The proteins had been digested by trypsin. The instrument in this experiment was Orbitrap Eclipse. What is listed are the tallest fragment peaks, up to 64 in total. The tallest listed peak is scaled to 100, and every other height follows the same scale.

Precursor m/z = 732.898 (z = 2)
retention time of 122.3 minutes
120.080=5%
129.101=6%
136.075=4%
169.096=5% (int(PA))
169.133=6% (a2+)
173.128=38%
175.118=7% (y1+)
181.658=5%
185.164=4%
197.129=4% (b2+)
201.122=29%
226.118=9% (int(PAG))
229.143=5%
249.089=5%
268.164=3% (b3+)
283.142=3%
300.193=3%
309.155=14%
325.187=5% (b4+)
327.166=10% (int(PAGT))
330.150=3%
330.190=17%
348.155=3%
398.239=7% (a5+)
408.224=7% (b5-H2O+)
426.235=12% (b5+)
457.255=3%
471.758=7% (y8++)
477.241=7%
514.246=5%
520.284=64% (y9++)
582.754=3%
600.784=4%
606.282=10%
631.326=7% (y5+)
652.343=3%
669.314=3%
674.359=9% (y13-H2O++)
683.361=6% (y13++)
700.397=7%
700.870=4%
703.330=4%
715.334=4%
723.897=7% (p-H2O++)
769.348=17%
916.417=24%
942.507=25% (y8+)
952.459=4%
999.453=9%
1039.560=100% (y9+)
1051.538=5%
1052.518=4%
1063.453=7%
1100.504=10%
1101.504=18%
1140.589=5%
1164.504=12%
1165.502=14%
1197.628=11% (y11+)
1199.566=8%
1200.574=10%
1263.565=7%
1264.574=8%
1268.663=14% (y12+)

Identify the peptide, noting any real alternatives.
1. VPAGTPPITPEMVR, probability 99%
Probable co-eluting peptide: TVVTM[+15.9949]FYENSTR, charge 2, m/z 732.35; its peaks: b2+ at 201.122; b3+ at 300.193; y4+ at 477.241; y5+ at 606.282; y6+ at 769.348; y7+ at 916.417; y8+ at 1063.453; y9+ at 1164.504; y10+ at 1263.565